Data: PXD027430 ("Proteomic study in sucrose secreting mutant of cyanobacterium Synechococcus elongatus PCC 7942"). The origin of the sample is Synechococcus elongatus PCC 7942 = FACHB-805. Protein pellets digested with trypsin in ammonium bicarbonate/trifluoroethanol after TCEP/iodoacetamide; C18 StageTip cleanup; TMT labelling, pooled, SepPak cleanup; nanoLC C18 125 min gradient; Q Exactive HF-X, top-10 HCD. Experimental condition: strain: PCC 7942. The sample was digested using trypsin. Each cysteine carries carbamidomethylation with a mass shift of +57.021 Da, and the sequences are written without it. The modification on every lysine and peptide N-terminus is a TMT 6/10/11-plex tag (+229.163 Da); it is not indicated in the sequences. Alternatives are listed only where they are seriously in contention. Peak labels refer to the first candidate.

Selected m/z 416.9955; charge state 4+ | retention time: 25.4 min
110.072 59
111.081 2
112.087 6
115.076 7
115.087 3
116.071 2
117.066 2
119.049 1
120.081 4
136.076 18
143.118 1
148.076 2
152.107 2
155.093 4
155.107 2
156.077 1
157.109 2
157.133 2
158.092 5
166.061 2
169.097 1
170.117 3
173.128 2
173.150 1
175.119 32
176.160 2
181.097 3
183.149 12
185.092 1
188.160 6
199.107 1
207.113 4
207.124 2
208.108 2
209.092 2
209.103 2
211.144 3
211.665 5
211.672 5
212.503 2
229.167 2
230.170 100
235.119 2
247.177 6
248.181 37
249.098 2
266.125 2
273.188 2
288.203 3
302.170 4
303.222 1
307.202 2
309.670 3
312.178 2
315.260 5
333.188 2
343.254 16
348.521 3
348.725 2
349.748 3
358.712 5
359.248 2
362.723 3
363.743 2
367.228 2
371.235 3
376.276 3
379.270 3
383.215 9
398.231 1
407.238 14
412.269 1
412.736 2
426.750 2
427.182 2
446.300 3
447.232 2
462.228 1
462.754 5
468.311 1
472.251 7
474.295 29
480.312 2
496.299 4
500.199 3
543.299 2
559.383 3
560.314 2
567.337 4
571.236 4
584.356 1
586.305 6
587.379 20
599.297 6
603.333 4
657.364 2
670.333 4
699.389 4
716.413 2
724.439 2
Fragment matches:
175.119: y1
603.333: y6
302.170: y6^2
716.413: y7
358.712: y7^2
407.238: y8^2
343.254: b1
474.295: b2
587.379: b3
724.439: b4
362.723: b4^2
426.750: b5^2
157.109: y1-H2O
158.092: y1-NH3
586.305: y6-NH3
699.389: y7-NH3
398.231: y8-H2O^2
462.754: y9-NH3^2
315.260: a1
446.300: a2
559.383: a3
412.736: parent-NH3^4
110.072: H immonium
112.087: R-NH3 immonium
230.170: intact tag
ID: IMIHQPLGGTGRR, probability 0.99
Monoisotopic mass: 1663.9507 Da
Precursor error: +1.3 ppm
Intensity explained: 56%
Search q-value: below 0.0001
Species: Synechococcus elongatus
Precursor neutral mass: 1663.953 Da
Stretches of unproven order: G8-R12